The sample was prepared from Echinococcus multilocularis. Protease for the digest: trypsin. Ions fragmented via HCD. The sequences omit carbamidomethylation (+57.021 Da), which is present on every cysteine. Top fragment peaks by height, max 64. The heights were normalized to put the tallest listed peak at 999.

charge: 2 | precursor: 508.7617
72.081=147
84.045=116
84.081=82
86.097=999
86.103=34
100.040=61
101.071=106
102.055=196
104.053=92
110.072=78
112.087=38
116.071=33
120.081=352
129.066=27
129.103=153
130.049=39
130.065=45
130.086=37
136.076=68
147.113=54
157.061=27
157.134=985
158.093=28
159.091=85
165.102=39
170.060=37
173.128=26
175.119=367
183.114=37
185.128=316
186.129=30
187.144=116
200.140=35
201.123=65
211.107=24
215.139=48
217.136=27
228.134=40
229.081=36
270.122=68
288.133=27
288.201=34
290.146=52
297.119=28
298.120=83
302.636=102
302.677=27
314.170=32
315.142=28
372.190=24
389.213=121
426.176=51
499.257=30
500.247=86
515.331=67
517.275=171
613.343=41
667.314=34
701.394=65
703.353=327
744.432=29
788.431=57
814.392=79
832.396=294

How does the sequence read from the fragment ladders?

For precursor m/z 508.7617 and charge 2+: neutral mass 1015.509 Da.

From the C-terminus, the y series, with water plus one proton (19.018) as its origin:
y1 175.119: +156.101 = R
y2 290.146: +115.027 = D
y3 389.213: +99.067 = V
y4 517.275: +128.062 = Q
y5 703.353: +186.078 = W
y6 832.396: +129.043 = E
Subtracting the last y ion from MH+: 184.12 = a gap that fits A + L/I (order open)

Reading from the N-terminal end, the b series starts at a proton (1.007):
b2 185.128: +184.121 = a gap that fits A + L/I (order open)
b3 314.170: +129.042 = E
b4 500.247: +186.077 = W

The steps fix {184.121}EWQVDR, where a mass stands for residues that they leave open.

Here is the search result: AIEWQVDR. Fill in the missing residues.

AI accounts for the 184.121 gap (calc. 184.121).
Calculated mass 1015.509 Da; observed 1015.509 Da.

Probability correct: 99%
Interpreted peaks:
72.081	imm. V
84.045	imm. E-H2O
86.097	imm. L/I
101.071	imm. Q
102.055	imm. E
112.087	imm. R-NH3
157.134	a2
158.093	y1-NH3
159.091	imm. W
175.119	y1
185.128	b2
200.140	int. QV-CO
228.134	int. QV
290.146	y2
314.170	b3
372.190	y3-NH3
389.213	y3
499.257	y4-H2O
500.247	b4
517.275	y4
703.353	y5
814.392	y6-H2O
832.396	y6